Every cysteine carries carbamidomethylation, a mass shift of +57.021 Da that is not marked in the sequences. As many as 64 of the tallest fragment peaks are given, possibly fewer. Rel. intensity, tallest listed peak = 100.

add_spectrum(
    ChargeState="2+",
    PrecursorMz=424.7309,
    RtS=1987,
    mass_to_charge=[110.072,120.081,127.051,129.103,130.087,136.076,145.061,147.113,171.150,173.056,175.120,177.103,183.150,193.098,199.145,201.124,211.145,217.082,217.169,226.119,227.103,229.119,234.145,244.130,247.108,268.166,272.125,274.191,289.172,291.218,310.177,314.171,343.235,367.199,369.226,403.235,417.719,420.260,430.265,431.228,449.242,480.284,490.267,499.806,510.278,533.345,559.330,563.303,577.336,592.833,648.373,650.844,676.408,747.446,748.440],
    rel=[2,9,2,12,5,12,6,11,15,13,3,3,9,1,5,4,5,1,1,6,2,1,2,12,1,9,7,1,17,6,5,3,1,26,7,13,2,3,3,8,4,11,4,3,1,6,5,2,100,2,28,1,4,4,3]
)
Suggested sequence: DGVPIGYK, leaning, 80%; or [Carbamyl]-EVPLGYK, doubtful, 10%
Marked peaks for the leading candidate:
129.103	y1-H2O
130.087	y1-NH3
136.076	Y immonium
145.061	a2
147.113	y1
173.056	b2
183.150	PI-CO internal
211.145	PI internal
244.130	a3
268.166	PIG internal
272.125	b3
289.172	y5 2+
310.177	y2
367.199	y3
431.228	PIGY internal
480.284	y4
577.336	y5
676.408	y6

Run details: The sample material stems from Homo sapiens. Which fragmentation method? HCD.